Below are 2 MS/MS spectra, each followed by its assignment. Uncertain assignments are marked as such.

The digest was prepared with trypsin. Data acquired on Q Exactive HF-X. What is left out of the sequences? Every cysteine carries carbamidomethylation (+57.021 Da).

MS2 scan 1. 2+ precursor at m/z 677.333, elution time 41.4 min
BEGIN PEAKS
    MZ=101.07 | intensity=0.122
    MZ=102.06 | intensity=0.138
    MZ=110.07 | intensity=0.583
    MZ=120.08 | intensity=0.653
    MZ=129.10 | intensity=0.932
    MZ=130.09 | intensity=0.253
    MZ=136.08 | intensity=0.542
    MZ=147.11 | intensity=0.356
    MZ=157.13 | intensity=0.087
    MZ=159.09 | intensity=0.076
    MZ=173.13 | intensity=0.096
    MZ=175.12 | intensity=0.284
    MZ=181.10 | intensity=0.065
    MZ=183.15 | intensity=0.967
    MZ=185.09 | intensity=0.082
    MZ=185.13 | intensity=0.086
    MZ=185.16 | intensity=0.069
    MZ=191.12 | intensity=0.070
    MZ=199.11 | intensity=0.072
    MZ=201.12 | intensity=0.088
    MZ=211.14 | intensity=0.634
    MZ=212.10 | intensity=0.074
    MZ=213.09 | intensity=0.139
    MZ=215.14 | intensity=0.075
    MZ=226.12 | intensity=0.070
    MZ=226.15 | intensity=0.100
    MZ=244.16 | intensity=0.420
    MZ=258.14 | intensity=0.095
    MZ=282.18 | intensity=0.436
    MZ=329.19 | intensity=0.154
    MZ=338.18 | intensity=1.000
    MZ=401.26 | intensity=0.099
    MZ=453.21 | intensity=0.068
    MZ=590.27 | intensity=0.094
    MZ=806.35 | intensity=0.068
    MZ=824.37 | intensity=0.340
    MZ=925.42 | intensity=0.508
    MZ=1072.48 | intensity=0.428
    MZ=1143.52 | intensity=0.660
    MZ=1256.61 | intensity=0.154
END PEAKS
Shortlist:
1. PLAFTFSHDYR (prob. 99%)
Mods: none | Calculated mass: 1352.6513 Da | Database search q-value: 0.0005 | Measured neutral mass: 1352.651 Da
Annotated peaks: y1 at 175.12; y2 at 338.18; y3 at 453.21; y4 at 590.27; y6 at 824.37; y7 at 925.42; y8 at 1072.48; y9 at 1143.52; y10 at 1256.61; b2 at 211.14; b3 at 282.18; a2 at 183.15; internal LA-CO at 157.13; internal LA at 185.13; imm. H at 110.07; imm. F at 120.08; imm. Y at 136.08

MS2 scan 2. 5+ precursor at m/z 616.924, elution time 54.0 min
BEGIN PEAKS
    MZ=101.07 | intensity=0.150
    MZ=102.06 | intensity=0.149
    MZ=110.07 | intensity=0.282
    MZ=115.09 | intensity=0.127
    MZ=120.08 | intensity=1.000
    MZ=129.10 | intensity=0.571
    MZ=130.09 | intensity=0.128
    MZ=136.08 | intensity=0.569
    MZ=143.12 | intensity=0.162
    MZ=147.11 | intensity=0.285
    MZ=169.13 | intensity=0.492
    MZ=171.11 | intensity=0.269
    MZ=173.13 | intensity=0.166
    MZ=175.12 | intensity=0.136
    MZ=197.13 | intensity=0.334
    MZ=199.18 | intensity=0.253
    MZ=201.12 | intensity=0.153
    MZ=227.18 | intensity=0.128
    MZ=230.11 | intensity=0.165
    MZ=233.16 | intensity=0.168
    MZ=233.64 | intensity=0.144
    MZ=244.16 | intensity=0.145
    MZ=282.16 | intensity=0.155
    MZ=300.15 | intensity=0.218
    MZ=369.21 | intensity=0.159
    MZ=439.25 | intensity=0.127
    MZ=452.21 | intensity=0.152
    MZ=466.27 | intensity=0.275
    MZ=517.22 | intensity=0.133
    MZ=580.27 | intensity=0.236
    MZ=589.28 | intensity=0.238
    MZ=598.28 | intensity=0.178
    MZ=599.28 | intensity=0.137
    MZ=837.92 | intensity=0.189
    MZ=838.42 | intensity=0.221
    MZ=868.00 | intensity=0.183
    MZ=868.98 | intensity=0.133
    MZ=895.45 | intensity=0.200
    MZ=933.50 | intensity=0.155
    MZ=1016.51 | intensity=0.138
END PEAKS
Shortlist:
1. VDGHTLASSNTDFAFSLYKQLALKNPNK as its M+1 isotope (prob. 45%)
2. something unlisted (prob. 55%)
Measured neutral mass: 3079.584 Da (M+1 peak)
Annotated peaks: y1 at 147.11; y15²⁺ at 868.00; y1-H2O at 129.10; y1-NH3 at 130.09; imm. Q at 101.07; imm. H at 110.07; imm. F at 120.08; imm. Y at 136.08